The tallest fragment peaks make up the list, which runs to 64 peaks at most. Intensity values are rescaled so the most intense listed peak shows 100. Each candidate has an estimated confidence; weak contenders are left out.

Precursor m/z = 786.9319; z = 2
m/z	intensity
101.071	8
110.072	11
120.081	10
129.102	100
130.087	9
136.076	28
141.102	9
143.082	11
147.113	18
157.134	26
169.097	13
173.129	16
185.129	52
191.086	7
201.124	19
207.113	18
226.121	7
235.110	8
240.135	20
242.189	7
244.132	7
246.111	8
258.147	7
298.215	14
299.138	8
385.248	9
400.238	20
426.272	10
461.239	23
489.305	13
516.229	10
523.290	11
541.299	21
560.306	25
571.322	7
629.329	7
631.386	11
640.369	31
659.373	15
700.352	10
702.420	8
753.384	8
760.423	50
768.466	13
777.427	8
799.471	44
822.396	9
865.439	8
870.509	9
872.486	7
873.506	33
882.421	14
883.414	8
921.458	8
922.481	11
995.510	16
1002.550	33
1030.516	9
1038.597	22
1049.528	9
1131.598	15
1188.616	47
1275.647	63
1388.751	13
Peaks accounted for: 147.113 = y1; 461.239 = y4; 560.306 = y5; 659.373 = y6; 760.423 = y7; 873.506 = y8; 1002.550 = y9; 1131.598 = y10; 1188.616 = y11; 1275.647 = y12; 185.129 = b2; 298.215 = b3; 385.248 = b4; 700.352 = b7; 129.102 = y1-H2O; 130.087 = y1-NH3; 258.147 = y2-H2O; 629.329 = y12-H2O^2+; 157.134 = a2; 173.129 = internal-LS-CO; 201.124 = internal-LS
Assignment: LALSGEEITVVNAEK
Assignment confidence: 0.99
PTMs: none
Elemental formula: C68H117N17O25
Monoisotopic mass: 1571.8407 Da
Error: +5.5 ppm
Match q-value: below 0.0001
Residues whose order the peaks leave open: L1-A2, N12-E14

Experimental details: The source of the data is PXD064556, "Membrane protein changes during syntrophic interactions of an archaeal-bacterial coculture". The study covers Nitratidesulfovibrio vulgaris str. Hildenborough and Methanococcus maripaludis S2. Experimental condition: treatment: monoculture; material: whole cells; medium: CCMA medium, anaerobic, 37 °C; time: stationary phase. The proteins had been digested by trypsin. Instrument: Orbitrap Exploris 480; fragmentation: HCD.